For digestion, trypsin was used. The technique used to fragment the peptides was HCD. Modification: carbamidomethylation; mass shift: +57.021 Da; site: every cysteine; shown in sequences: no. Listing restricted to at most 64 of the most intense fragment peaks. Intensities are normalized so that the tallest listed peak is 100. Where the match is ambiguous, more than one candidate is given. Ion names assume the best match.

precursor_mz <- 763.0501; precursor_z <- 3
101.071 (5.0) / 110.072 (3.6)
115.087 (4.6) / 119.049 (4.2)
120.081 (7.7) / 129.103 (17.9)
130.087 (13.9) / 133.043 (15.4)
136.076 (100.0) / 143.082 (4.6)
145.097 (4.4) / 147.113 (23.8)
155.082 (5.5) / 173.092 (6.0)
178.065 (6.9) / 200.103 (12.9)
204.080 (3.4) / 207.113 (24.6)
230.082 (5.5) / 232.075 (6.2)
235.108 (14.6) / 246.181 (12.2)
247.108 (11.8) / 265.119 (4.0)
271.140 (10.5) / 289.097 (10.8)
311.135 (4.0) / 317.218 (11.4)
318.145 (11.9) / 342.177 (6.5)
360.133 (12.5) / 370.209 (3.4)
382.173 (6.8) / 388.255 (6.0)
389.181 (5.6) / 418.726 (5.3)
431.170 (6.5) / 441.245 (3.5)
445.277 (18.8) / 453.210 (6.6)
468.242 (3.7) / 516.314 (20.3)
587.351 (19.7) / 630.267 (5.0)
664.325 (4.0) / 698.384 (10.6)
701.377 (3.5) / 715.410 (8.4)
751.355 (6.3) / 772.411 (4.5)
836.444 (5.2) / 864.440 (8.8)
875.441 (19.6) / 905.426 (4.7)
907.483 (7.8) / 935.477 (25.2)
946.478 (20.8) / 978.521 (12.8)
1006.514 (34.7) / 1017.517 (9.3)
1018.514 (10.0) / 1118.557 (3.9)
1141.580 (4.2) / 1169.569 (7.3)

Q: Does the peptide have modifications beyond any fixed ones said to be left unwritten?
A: No reportable modification.

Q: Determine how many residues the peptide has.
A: 22 amino acid residues.

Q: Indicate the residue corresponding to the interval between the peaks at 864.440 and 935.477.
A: A residue mass of 71.037, that of alanine (A), matches the observed gap of 71.037.

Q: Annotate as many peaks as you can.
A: 147.11 = y1+ +K, 246.18 = y2+ +V, 317.22 = y3+ +A, 388.26 = y4+ +A, 445.28 = y5+ +G, 516.31 = y6+ +A, 587.35 = y7+ +A, 715.41 = y8+ +Q, 875.44 = y9+ +C, 946.48 = y10+ +A, 1017.52 = y11+ +A, 1118.56 = y12+ +T, 235.11 = b2+ +AY, 664.33 = b5+ +LCR, 751.36 = b6+ +S, 864.44 = b7+ +L, 935.48 = b8+ +A, 468.24 = b8++, 1006.51 = b9+ +A, 1169.57 = b10+ +Y, 129.10 = y1-H2O+, 130.09 = y1-NH3+, 698.38 = y8-NH3+, 1018.51 = y20-NH3++, 207.11 = a2+, 836.44 = a7+, 907.48 = a8+, 978.52 = a9+, 1141.58 = a10+, 115.09 = internal AA-CO, 143.08 = internal AA, 145.10 = internal TA-CO, 155.08 = internal TA-H2O, 173.09 = internal TA, 200.10 = internal QA, 204.08 = internal AC-CO, 232.08 = internal AC, 247.11 = internal YT-H2O, 265.12 = internal YT, 271.14 = internal QAA, 289.10 = internal CQ, 360.13 = internal ACQ, 431.17 = internal AACQ, 101.07 = imm. Q, 133.04 = imm. C(cam), 136.08 = imm. Y

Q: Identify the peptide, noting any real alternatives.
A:
1. AYLCRSLAAYTAACQAAGAAVK (prob. 99%)

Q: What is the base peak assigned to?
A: m/z: 136.076 | Ion: imm. Y | Description: the immonium ion of tyrosine

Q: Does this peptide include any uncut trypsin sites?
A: 1: after R5.

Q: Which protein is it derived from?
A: Mucin-2 (Fcgbp, E9Q9C6), residues 2266 to 2287.

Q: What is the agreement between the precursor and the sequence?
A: The deviation from the calculated m/z of 763.0489 is +1.6 ppm.